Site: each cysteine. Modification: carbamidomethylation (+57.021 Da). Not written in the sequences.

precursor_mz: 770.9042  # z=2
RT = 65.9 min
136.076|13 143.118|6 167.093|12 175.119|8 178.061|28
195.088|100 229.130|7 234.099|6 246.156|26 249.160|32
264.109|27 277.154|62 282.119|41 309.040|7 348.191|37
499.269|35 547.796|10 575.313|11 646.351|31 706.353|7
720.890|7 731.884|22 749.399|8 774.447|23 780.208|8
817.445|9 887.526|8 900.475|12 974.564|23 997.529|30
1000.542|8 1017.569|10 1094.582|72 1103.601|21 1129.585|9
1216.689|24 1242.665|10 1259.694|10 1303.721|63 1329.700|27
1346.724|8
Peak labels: none
Best hit: unknown
Precursor neutral mass: 1539.794 Da

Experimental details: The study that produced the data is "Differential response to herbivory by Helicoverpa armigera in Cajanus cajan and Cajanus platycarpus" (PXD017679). This sample is of Cajanus cajan origin. Recorded for this sample: material: leaf. The protease used was trypsin. The data come from Q Exactive HF.